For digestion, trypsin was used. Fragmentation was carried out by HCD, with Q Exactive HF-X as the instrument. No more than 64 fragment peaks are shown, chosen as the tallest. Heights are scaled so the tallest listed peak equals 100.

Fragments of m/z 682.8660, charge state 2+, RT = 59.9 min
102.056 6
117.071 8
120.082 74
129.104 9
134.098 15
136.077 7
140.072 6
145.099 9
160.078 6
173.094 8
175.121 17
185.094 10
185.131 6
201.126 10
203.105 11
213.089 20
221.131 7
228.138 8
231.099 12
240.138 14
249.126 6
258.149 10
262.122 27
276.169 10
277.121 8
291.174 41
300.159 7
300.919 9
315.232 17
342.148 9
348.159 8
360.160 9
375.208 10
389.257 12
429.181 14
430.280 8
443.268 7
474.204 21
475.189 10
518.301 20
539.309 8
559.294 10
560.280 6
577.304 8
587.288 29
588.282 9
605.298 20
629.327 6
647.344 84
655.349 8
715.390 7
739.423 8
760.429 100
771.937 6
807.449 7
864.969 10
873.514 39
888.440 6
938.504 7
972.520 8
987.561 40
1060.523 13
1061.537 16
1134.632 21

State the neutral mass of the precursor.
From (m/z − 1.00728) × 2 we get 1363.717 Da.

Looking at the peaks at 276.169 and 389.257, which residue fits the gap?
The gap amounts to 113.088; the matching residue is leucine or isoleucine (L/I) at residue mass 113.084.

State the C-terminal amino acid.
The residue is arginine (R).

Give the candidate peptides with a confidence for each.
ETFNLIEEITR (firm, 99%)

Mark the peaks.
175.121 y1 | 276.169 y2 | 389.257 y3 | 518.301 y4 | 647.344 y5 | 760.429 y6 | 873.514 y7 | 987.561 y8 | 1134.632 y9 | 231.099 b2 | 605.298 b5 | 629.327 y5-H2O | 213.089 b2-H2O | 360.160 b3-H2O | 474.204 b4-H2O | 475.189 b4-NH3 | 587.288 b5-H2O | 102.056 a1 | 203.105 a2 | 577.304 a5 | 221.131 int. TF-CO | 228.138 int. NL | 249.126 int. TF | 262.122 int. FN | 375.208 int. FNL | 120.082 imm(F)

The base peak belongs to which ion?
Peak at m/z 760.429, assigned y6: the last 6 residues (IEEITR), charge 1+.

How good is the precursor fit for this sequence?
Calculated m/z: 682.8564; error: +14.0 ppm.

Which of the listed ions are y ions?
y1, y2, y3, y4, y5, y6, y7, y8 and y9.